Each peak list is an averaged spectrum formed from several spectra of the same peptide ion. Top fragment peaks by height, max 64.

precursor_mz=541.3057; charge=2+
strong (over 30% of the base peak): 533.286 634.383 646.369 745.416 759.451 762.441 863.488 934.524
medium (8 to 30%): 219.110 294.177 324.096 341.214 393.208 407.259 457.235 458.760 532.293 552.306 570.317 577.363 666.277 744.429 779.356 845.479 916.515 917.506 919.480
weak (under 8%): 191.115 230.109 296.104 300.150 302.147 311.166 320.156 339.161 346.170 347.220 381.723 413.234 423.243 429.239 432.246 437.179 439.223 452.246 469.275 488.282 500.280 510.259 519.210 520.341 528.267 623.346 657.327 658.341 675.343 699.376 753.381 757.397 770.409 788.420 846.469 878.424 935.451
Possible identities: {"FATQGGLLFK": 0.99}
Mods: none
Calculated monoisotopic mass: 1080.5968 Da
Bond coverage: 8 of 9
Residues whose order the peaks leave open: F9-K10
Peak labels:
634.383,y6
863.488,y8
762.441,y7
934.524,y9
745.416,y7-NH3
407.259,y3
294.177,y2
458.760,y9-H2O(2+)
577.363,y5
532.293,prec-H2O(2+)
219.110,b2
917.506,y9-H2O isotope
845.479,y8-H2O
916.515,y9-H2O
341.214,internal GGLL
770.409,b8-H2O
657.327,b7-H2O
846.469,y8-NH3
432.246,y8(2+)
320.156,b3
230.109,internal TQ
658.341,b7-H2O isotope
423.243,y8-H2O(2+)
191.115,a2
788.420,b8
302.147,b3-H2O
520.341,y4
675.343,b7
381.723,y7(2+)

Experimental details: The biological material was derived from Zea mays. The spectra were recorded with CID fragmentation.